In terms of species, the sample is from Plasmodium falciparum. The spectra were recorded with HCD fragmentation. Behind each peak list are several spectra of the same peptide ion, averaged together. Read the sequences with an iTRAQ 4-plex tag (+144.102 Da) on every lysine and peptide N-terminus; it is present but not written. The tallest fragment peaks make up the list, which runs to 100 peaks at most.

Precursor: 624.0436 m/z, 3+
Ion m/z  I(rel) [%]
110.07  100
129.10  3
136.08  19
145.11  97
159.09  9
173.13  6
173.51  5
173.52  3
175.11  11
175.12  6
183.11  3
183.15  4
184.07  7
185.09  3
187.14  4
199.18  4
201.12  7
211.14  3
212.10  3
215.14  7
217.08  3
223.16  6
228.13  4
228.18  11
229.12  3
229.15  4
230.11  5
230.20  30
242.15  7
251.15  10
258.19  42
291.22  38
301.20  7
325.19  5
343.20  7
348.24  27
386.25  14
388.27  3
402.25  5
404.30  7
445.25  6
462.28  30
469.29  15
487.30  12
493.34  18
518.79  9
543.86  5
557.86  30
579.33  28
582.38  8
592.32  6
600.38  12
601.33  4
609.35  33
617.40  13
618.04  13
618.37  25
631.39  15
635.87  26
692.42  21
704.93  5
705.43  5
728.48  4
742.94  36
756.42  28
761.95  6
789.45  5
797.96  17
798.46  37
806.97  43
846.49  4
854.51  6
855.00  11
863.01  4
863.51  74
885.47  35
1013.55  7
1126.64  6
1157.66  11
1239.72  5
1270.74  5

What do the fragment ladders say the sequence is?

The precursor, m/z 624.0436 with charge state 3+, has neutral mass 1869.109 Da.

With water plus a proton (19.018) as the starting point, the y ladder from the C-terminus reads:
y1 291.22: +272.20 = K(+144.10)
y2 348.24: +57.02 = G
y3 462.28: +114.04 = N
y4 609.35: +147.07 = F
y5 756.42: +147.07 = F
y6 885.47: +129.05 = E
y7 1157.66: +272.19 = K(+144.10)
y8 1270.74: +113.08 = L/I
Whole peptide (MH+) minus the last y ion: 599.38 = residues not identified by this step

b ladder, read from the N-terminal end, beginning with a proton (1.007):
b1 258.19: +257.18 = L/I with the terminal +144.10
b2 386.25: +128.06 = Q
b3 487.30: +101.05 = T
b4 600.38: +113.08 = L/I

Peptide: IQTLIKEFFNGK | calculated mass: 1869.109 Da. Note that the steps do not separate L from I.

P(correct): 0.99
Assigned peaks: 145.11 [intact tag], 187.14 [internal TL-CO], 212.10 [internal QT-H2O], 215.14 [internal TL], 230.11 [internal QT], 230.20 [a1], 258.19 [b1], 291.22 [y1], 325.19 [internal QTL-H2O], 343.20 [internal QTL], 348.24 [y2], 386.25 [b2], 402.25 [internal KE], 445.25 [y3-NH3], 462.28 [y3], 469.29 [b3-H2O], 487.30 [b3], 493.34 [b6++], 557.86 [b7++], 579.33 [y7++], 582.38 [b4-H2O], 592.32 [y4-NH3], 600.38 [b4], 609.35 [y4], 618.04 [precursor-H2O+++], 618.37 [precursor-NH3+++], 631.39 [b8++], 635.87 [y8++], 692.42 [y9++], 704.93 [b9++], 705.43 [b9++ isotope], 742.94 [y10++], 756.42 [y5], 761.95 [b10++], 797.96 [y11-H2O++], 798.46 [y11-NH3++], 806.97 [y11++], 885.47 [y6], 1157.66 [y7], 1270.74 [y8]